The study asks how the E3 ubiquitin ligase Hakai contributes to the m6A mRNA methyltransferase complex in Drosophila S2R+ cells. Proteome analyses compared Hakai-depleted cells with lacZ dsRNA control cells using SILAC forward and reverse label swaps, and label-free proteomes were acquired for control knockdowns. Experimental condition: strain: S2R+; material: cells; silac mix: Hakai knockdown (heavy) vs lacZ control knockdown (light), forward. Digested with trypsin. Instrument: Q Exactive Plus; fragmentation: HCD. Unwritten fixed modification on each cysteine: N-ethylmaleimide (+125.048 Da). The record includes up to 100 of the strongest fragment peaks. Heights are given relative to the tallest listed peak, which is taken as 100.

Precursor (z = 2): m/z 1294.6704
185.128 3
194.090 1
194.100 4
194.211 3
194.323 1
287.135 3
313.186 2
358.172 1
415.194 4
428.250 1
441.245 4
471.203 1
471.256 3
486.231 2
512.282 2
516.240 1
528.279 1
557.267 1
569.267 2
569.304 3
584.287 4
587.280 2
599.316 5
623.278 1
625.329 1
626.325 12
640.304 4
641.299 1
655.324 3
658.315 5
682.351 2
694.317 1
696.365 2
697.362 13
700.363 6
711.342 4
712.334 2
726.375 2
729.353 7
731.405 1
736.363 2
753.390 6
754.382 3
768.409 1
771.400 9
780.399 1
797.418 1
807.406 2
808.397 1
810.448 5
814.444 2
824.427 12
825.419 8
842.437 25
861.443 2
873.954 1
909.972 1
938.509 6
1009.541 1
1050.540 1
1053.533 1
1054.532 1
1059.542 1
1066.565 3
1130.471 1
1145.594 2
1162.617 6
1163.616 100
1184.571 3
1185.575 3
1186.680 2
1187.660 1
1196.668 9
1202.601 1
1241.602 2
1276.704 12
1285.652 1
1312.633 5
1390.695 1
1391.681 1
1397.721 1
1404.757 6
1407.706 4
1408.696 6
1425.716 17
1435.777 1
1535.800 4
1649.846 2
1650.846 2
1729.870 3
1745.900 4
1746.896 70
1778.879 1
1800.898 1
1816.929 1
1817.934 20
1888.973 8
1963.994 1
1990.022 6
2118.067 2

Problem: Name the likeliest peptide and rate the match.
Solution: AITGQQTAAPNMQIPGAQIAGGAQQR[+10.0083]
Confidence in the match: 0.99
Runners-up: -

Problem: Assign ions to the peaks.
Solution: {"185.128": "b2", "287.135": "internal TGQ", "313.186": "y2", "358.172": "internal QQT", "415.194": "internal TGQQ", "441.245": "y3", "471.203": "internal PNMQ", "471.256": "b5", "512.282": "y4", "569.304": "y5", "584.287": "internal PNMQI", "599.316": "b6", "626.325": "y6", "682.351": "b7-18", "697.362": "y7", "700.363": "b7", "753.390": "b8-18", "768.409": "y15^2+", "771.400": "b8", "810.448": "y8", "814.444": "a9", "824.427": "b9-18", "825.419": "y16^2+", "842.437": "b9", "873.954": "y17^2+", "938.509": "y9", "1009.541": "y10", "1050.540": "y21-18^2+", "1053.533": "b11", "1054.532": "b11 isotope", "1059.542": "y21^2+", "1066.565": "y11", "1163.616": "y12", "1184.571": "b12", "1185.575": "b12 isotope", "1202.601": "y24^2+", "1276.704": "y13", "1285.652": "parent-18^2+", "1312.633": "b13", "1397.721": "a14", "1404.757": "y14", "1407.706": "b14-18", "1408.696": "b14-17", "1425.716": "b14", "1535.800": "y15", "1649.846": "y16", "1650.846": "y16 isotope", "1729.870": "y17-17", "1746.896": "y17", "1778.879": "b18", "1800.898": "y18-17", "1817.934": "y18", "1888.973": "y19", "1990.022": "y20", "2118.067": "y21"}

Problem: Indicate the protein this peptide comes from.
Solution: Polyadenylate-binding protein (pAbp, P21187), residues 494 to 519.